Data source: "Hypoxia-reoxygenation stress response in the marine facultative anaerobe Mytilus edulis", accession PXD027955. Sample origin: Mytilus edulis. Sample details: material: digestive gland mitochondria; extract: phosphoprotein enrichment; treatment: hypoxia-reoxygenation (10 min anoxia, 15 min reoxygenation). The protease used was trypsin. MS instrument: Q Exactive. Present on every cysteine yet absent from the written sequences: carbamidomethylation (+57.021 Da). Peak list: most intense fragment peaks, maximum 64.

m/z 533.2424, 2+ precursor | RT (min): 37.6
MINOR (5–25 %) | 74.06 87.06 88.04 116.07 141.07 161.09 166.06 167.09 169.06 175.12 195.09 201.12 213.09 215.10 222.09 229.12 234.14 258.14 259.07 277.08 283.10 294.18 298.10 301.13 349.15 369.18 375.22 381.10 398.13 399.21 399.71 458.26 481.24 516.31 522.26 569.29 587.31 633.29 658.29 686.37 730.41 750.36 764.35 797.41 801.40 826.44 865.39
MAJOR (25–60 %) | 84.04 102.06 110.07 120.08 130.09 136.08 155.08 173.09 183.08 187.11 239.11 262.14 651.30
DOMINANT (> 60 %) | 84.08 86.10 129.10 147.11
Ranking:
1. EADVEM[+15.9949]IDK - 99%
Modified residues: oxidation on M6 | Chemical formula: C43H72N10O19S | Theoretical neutral mass: 1064.4696 Da | Mass error: +0.6 ppm | Cleavages seen: 7 of 8 | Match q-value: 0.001 | Protein match: Tyrosine-protein kinase (MEDL_33997, A0A8S3SQZ9) | Location: 218-226 | Protein's organism: Mytilus edulis | Neutral mass: 1064.470 Da
Assigned peaks: 84.08 (Imm-K-NH3), 129.10 (y_1-H2O), 86.10 (Imm-L/I), 147.11 (y_1), 84.04 (Imm-E-H2O), 130.09 (y_1-NH3), 651.30 (y_5), 173.09 (a_2), 102.06 (a_1), 183.08 (b_2-H2O), 262.14 (y_2), 587.31 (y_5-CH4SO), 88.04 (Imm-D), 522.26 (y_4), 633.29 (y_5-H2O), 298.10 (b_3-H2O), 458.26 (y_4-CH4SO), 375.22 (y_3), 801.40 (y_7-CH4SO), 865.39 (y_7), 686.37 (y_6-CH4SO), 750.36 (y_6)